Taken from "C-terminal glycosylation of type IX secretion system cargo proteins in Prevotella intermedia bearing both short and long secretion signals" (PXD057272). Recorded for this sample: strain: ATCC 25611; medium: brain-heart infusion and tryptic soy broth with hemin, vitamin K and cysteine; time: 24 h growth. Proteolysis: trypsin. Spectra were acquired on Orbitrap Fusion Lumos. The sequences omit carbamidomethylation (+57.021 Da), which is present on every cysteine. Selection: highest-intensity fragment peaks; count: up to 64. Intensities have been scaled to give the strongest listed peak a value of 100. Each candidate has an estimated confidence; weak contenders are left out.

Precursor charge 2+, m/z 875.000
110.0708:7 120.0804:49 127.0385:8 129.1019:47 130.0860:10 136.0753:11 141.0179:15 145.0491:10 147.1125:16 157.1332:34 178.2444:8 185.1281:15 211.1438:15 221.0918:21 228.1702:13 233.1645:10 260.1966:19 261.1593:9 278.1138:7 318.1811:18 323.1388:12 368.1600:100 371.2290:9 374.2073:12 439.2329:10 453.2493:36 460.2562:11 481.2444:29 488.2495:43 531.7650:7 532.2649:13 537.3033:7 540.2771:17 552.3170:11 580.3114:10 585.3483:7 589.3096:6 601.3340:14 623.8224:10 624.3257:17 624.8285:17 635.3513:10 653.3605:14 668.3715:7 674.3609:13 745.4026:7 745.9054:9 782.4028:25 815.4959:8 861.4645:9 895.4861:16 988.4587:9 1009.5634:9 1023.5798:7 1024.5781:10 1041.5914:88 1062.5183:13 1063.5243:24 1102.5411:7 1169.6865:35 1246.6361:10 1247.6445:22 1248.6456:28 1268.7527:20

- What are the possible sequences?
  YGFIVKPEANKLEIK
Confidence: 0.99

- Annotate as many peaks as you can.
  147.1125 -> y1+ +K | 260.1966 -> y2+ +I | 815.4959 -> y7+ | 1041.5914 -> y9+ +PE | 1169.6865 -> y10+ +K | 585.3483 -> y10++ | 1268.7527 -> y11+ +V | 221.0918 -> b2+ +YG | 368.1600 -> b3+ +F | 481.2444 -> b4+ +I | 580.3114 -> b5+ +V | 745.4026 -> b13++ | 129.1019 -> y1-H2O+ | 130.0860 -> y1-NH3+ | 371.2290 -> y3-H2O+ | 1023.5798 -> y9-H2O+ | 453.2493 -> a4+ | 552.3170 -> a5+ | 228.1702 -> internal VK | 233.1645 -> internal FI-CO | 261.1593 -> internal FI | 318.1811 -> internal GFI | 540.2771 -> internal PEANK | 653.3605 -> internal PEANKL | 120.0804 -> immonium F | 136.0753 -> immonium Y | 745.9054 -> b13++ iso1

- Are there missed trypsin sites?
  1 left uncut: after K11.

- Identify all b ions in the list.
  b2, b3, b4, b5 and b13.